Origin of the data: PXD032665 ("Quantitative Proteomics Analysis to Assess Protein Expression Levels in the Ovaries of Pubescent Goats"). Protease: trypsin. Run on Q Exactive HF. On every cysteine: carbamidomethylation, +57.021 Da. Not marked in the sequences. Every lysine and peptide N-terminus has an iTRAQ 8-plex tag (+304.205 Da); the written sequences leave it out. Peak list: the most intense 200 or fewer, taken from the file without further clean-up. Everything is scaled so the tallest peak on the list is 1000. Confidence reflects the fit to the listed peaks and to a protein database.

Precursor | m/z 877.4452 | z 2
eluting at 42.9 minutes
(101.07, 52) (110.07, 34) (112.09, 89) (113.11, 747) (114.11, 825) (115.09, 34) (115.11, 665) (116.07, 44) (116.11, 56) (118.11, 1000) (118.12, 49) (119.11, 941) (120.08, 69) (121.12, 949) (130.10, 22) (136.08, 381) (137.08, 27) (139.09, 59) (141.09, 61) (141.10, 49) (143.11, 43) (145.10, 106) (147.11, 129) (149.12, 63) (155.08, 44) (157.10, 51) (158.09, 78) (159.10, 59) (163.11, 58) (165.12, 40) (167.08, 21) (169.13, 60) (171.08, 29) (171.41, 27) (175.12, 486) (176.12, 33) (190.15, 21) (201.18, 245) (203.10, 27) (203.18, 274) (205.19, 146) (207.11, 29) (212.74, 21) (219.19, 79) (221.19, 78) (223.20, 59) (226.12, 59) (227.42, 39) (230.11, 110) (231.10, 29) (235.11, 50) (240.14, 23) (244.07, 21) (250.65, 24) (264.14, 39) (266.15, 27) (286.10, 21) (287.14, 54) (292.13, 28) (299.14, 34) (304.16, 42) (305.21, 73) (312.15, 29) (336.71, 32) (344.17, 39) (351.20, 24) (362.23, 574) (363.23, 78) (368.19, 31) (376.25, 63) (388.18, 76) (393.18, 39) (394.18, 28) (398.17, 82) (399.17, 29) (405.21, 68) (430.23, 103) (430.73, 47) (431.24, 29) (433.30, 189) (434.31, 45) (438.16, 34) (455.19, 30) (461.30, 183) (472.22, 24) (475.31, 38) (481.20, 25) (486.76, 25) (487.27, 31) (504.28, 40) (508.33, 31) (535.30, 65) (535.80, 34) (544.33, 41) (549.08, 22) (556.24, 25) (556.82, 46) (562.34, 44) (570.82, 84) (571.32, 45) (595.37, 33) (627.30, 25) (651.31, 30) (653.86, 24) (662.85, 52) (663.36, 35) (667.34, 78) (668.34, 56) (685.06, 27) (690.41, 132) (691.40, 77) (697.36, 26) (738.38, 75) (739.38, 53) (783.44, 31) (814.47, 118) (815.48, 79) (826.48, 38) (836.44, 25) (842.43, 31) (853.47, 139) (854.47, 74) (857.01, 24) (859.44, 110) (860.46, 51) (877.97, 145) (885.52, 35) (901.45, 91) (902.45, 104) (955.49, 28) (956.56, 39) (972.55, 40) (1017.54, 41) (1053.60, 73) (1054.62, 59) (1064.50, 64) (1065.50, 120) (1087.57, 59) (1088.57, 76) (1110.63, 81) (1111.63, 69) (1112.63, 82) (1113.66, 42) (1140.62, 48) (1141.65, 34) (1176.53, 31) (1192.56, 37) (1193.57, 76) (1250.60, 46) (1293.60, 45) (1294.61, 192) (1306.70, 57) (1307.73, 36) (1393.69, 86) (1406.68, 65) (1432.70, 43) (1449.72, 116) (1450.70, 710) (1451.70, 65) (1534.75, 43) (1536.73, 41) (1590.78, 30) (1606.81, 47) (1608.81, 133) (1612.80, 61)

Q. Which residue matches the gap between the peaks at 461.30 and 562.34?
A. The peaks are 101.04 apart, matching threonine (T) with residue mass 101.05.

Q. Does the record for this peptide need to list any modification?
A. No, none to report.

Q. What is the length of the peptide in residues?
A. It has 12 residues.

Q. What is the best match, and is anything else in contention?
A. GVTQYYAYVTER - 90%

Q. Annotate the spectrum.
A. tag reporter at 118.11 | tag reporter at 121.12 | tag reporter at 119.11 | tag reporter at 114.11 | tag reporter at 113.11 | tag reporter at 115.11 | b1 at 362.23 | y1 at 175.12 | imm Y at 136.08 | a2 at 433.30 | b2 at 461.30 | b5 at 853.47 | b4 at 690.41 | y7 iso1 at 902.45 | y7 at 901.45 | imm R-17 at 112.09 | int(YYA) at 398.17 | y5 at 667.34 | b1 iso1 at 363.23 | y1-17 at 158.09 | y3-17 at 388.18 | b7 iso1 at 1088.57 | y6 at 738.38 | b5 iso1 at 854.47 | cleaved tag at 305.21 | y3 at 405.21 | y8 at 1064.50 | b7 at 1087.57 | y5 iso1 at 668.34 | tag reporter at 116.11 | y2-17 at 287.14 | y6 iso1 at 739.38 | imm Q at 101.07 | tag reporter at 118.12 | a2 iso1 at 434.31 | y10 at 1293.60 | b3 at 562.34 | y2 at 304.16 | b3-18 at 544.33 | y4 at 504.28 | int(TQY) at 393.18 | y9 at 1192.56 | y1 iso1 at 176.12 | int(QYY) at 455.19 | int(YYA) iso1 at 399.17 | imm Y iso1 at 137.08 | b5-17 at 836.44
Another precursor seems to contribute: GERPDLPAPSPVGPAAPSTLQLR (3+, m/z 877.50): y7 at 814.47 | y8 at 885.52 | y9 at 956.56 | y10 at 1053.60